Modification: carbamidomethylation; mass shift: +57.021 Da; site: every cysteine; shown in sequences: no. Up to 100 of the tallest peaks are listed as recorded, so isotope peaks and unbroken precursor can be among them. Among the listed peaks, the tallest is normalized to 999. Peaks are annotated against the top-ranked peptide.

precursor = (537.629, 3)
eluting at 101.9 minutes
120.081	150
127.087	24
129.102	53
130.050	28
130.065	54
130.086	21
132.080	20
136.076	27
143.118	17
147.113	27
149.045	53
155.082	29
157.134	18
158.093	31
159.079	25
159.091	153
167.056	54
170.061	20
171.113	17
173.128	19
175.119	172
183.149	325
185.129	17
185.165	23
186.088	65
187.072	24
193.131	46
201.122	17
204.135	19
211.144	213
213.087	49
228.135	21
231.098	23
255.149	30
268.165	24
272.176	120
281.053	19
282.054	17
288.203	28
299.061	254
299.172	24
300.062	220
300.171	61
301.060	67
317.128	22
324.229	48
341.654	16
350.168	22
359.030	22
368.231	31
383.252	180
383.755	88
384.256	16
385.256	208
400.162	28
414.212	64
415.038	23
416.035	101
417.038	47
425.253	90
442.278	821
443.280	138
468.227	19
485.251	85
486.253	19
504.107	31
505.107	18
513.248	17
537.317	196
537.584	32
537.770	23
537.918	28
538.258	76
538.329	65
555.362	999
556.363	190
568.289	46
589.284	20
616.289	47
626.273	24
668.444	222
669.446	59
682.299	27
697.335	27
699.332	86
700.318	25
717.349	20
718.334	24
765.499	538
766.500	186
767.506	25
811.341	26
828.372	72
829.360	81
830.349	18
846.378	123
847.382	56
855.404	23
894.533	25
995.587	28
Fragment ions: y1 at 175.119 | y2 at 288.203 | y3 at 385.256 | y3^2+ at 193.131 | y4 at 442.278 | y5 at 555.362 | y6 at 668.444 | y7 at 765.499 | y7^2+ at 383.252 | y8 at 894.533 | y9 at 995.587 | b2 at 300.171 | b3 at 414.212 | b4 at 485.251 | b5 at 616.289 | b7 at 846.378 | y1-17 at 158.093 | y3-17 at 368.231 | y4-17 at 425.253 | b4-17 at 468.227 | b6-18 at 699.332 | b6-17 at 700.318 | b7-18 at 828.372 | b7-17 at 829.360 | a2 at 272.176 | int GP-28 at 127.087 | int LG-28 at 143.118 | int GP at 155.082 | int LG at 171.113 | int PL-28 at 183.149 | int NA at 186.088 | int PL at 211.144 | int TE-18 at 213.087 | int LN at 228.135 | int TE at 231.098 | int LGP at 268.165 | int LNA at 299.172 | int NAM at 317.128 | int PLL at 324.229 | imm. W at 159.091 | y7^2+ isotope at 383.755 | y7^2+ 2nd isotope at 384.256 | y4 isotope at 443.280 | b4 isotope at 486.253 | y5 isotope at 556.363 | y6 isotope at 669.446 | y7 isotope at 766.500 | y7 2nd isotope at 767.506 | b7 isotope at 847.382
Peptide candidates:
1. WLNAMTEPLLGPIR (confidence 0.99)
Modifications: none; Monoisotopic mass: 1609.8650 Da; Intensity explained: 73%; Cleavages seen: 12 of 13; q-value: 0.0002; From protein: YggT family protein (EHO51_06310, A0A3G8M5D8); Residues: 48-61; Precursor neutral mass: 1609.865 Da

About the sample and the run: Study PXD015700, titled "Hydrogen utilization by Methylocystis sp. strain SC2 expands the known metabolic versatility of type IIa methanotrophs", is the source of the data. The biological material was derived from Methylocystis hydrogenophila. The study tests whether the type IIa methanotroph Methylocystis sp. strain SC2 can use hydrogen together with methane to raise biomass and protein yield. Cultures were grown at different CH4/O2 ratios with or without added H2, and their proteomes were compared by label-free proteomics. Recorded for this sample: strain: SC2; material: cells. Enzyme: trypsin. The spectra were recorded on Q Exactive.